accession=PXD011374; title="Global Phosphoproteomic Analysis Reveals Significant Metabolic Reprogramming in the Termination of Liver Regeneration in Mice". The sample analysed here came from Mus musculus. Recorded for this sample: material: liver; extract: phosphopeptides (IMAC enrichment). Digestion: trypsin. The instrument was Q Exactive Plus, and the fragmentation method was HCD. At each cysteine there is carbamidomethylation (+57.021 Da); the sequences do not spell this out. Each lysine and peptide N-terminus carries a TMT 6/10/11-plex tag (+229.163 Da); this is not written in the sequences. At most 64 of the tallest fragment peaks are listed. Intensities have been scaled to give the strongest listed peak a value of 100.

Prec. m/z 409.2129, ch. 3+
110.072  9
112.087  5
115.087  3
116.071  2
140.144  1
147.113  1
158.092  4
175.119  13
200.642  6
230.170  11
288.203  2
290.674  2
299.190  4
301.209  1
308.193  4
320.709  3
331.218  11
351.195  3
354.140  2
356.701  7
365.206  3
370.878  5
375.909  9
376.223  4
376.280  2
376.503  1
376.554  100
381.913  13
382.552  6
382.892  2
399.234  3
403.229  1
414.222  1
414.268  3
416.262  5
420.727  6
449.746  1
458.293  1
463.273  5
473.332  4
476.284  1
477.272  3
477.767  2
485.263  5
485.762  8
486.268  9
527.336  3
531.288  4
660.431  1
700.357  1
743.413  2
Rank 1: AAS(+79.97)RDQLR
ID confidence: confident
PTMs: phosphorylation on S3
Formula: C44[13C]4H86N16[15N]O18P
Error: -0.8 ppm
Bonds covered: 5 of 7
Taxon: Mus musculus
Stretches of unproven order: A2-R4
Peak labels: 175.119 [y(1) +R], 288.203 [y(2) +L], 416.262 [y(3) +Q], 531.288 [y(4) +D], 301.209 [b(1) +A], 158.092 [y(1)-NH3], 399.234 [y(3)-NH3], 299.190 [b(4)-H3PO4^2+], 356.701 [b(5)-H3PO4^2+], 420.727 [b(6)-H3PO4^2+], 477.272 [b(7)-H3PO4^2+], 376.554 [prec-H3PO4^3+], 112.087 [imm. R-NH3], 230.170 [tag ion]